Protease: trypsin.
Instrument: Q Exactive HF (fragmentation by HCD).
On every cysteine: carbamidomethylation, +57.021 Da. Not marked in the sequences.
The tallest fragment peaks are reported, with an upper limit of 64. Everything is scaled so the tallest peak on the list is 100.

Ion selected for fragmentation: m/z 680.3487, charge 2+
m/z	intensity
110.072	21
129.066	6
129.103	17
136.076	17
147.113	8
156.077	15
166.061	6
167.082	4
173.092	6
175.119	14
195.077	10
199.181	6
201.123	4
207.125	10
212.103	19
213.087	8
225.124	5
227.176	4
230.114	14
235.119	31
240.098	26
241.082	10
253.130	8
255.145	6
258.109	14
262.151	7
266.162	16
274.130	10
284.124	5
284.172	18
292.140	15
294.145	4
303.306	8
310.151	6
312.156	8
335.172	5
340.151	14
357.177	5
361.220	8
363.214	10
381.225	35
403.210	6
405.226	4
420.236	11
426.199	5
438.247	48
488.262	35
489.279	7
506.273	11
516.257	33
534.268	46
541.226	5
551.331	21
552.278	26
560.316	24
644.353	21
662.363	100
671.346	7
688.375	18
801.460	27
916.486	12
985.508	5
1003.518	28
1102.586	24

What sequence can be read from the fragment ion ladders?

In neutral form, the 2+ precursor at m/z 680.3487 has a mass of 1358.683 Da.

y ladder, starting at 19.018 for water plus a proton, read from the C-terminus:
y1 175.119: +156.101 = R
y2 262.151: +87.032 = S
y3 361.220: +99.069 = V
y4 489.279: +128.059 = Q
y5 560.316: +71.037 = A
y6 688.375: +128.059 = Q
y7 801.460: +113.085 = L/I
y8 916.486: +115.026 = D
y9 1003.518: +87.032 = S
y10 1102.586: +99.068 = V
Whole peptide (MH+) minus the last y ion: 257.10 = perhaps A + W, or E + Q (order unknown)

Take a proton (1.007) as the start and read the b series from the N-terminus:
b2 258.109: +257.102 = perhaps A + W, or C(+57.02) + P, or E + Q (order unknown)
b3 357.177: +99.068 = V

So far the sequence reads <257.102>VSDLQAQVSR, with masses in place of the unread parts. Each L may be isoleucine.

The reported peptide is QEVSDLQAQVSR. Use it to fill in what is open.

257.102 = QE (calculated 257.101)
The whole peptide comes to 1358.679 Da, against 1358.683 measured.

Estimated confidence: near certain
Fragment matches:
175.119: y1
230.114: a2
240.098: b2-H2O
241.082: b2-NH3
258.109: b2
262.151: y2
340.151: b3-NH3
357.177: b3
361.220: y3
426.199: b4-H2O
489.279: y4
541.226: b5-H2O
560.316: y5
671.346: precursor-H2O^2
688.375: y6
801.460: y7
916.486: y8
985.508: y9-H2O
1003.518: y9
1102.586: y10